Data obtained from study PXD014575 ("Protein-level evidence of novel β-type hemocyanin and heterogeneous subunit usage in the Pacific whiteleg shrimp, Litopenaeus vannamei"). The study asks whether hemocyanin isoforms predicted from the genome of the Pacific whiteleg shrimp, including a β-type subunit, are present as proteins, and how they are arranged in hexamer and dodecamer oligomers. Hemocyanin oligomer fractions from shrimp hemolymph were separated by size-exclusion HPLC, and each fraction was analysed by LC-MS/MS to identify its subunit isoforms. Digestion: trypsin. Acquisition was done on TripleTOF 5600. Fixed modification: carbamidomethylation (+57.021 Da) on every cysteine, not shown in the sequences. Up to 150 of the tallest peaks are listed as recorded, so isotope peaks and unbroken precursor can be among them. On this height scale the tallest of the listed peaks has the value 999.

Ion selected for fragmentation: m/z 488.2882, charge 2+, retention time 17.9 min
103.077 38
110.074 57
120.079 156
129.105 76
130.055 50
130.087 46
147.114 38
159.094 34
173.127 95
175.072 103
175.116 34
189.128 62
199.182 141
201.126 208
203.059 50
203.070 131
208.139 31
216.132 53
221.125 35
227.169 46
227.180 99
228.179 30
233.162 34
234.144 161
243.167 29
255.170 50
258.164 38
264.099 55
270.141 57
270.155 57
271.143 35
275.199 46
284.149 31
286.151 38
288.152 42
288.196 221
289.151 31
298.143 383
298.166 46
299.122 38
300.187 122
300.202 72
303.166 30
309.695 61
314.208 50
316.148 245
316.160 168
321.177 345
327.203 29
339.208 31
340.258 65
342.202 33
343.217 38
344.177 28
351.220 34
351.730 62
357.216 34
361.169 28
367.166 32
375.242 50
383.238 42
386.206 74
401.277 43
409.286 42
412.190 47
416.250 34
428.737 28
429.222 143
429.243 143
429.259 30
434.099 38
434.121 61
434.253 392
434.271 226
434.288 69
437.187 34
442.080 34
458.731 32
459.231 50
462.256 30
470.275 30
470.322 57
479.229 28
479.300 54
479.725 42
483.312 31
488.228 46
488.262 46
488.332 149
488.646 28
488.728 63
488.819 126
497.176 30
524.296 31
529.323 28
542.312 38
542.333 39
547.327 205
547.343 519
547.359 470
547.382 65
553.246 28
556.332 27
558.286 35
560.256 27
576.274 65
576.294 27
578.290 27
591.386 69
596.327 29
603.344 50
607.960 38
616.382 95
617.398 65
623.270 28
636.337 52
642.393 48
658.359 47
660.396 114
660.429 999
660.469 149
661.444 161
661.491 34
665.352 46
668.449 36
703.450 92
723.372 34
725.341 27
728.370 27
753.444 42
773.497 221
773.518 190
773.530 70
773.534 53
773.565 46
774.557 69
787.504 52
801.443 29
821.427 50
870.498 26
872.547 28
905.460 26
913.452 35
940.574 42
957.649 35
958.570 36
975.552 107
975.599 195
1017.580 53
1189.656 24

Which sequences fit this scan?
DSLLILSSK
Confidence in the match: 0.99

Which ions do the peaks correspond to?
- 130.087: y1-NH3
- 147.114: y1
- 175.072: a2
- 203.070: b2
- 216.132: y2-H2O
- 234.144: y2
- 288.152: a3
- 298.143: b3-H2O
- 303.166: y3-H2O
- 314.208: int(SLL)
- 316.148: b3
- 321.177: y3
- 340.258: int(LLI)
- 416.250: y4-H2O
- 434.253: y4
- 529.323: y5-H2O
- 542.312: b5
- 547.343: y5
- 660.429: y6
- 773.518: y7

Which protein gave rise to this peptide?
Uncharacterized protein (C7M84_001412, A0A3R7QVL2), residues 72 to 80.

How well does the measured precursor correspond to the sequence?
Compared with the calculated m/z (488.2897), the error amounts to -3.0 ppm.

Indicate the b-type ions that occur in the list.
b2, b3 and b5.

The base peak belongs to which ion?
That's y6 at m/z 660.429, in other words the last 6 residues (LILSSK), charge 1+.